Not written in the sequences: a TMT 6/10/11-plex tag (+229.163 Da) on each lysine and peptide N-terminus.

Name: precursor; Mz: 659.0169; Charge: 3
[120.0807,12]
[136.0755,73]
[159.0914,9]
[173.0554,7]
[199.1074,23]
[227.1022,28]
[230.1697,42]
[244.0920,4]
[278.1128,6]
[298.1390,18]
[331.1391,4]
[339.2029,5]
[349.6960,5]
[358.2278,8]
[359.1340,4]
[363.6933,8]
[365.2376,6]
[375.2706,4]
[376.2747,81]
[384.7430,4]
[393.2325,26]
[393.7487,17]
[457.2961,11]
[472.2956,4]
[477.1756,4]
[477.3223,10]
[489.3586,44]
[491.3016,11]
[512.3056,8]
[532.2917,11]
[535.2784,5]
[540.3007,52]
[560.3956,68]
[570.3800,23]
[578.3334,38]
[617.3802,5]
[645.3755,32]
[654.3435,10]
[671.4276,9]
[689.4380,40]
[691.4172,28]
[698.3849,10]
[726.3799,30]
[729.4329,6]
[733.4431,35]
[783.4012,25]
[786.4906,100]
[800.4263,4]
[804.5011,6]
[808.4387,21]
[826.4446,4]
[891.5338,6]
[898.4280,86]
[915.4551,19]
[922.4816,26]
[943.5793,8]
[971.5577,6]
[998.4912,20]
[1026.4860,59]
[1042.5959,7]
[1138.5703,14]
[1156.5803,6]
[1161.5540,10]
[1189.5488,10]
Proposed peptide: YFWGDQYPEALK
How sure: 0.99
Modified residues: only the fixed ones | Share of listed intensity explained: 70% | Bond coverage: 11 of 11 | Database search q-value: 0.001 | Protein match: Neprilysin-like 18 (Nepl18, Q9VAS2) | Species: Drosophila melanogaster | Order taken from the database: none
Peak annotations: [(786.49, "y(5)"), (898.43, "b(5)"), (376.27, "y(1)"), (136.08, "Y immonium"), (560.40, "y(3)"), (1026.49, "b(6)"), (540.30, "b(2)"), (489.36, "y(2)"), (230.17, "cleaved tag"), (689.44, "y(4)"), (726.38, "b(3)"), (227.10, "PE internal"), (393.23, "b(1)"), (783.40, "b(4)"), (199.11, "PE-CO internal"), (998.49, "a(6)"), (298.14, "PEA internal"), (393.75, "y(5)²⁺"), (120.08, "F immonium"), (1161.55, "a(7)"), (698.38, "a(3)"), (1189.55, "b(7)"), (671.43, "y(4)-H2O"), (159.09, "W immonium"), (512.31, "a(2)"), (173.06, "GD internal"), (365.24, "a(1)"), (244.09, "DQ internal"), (359.13, "WGD internal"), (384.74, "y(5)-H2O²⁺")]

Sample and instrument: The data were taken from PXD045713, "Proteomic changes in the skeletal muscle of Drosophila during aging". Biological source: Drosophila melanogaster. The sample: run type: fraction series; strain: w1118; material: thorax (skeletal muscle), male; mixed conditions: age 1 week and 8 weeks; fraction: 2. Proteins were digested with trypsin. Which instrument and fragmentation? Orbitrap Fusion and HCD.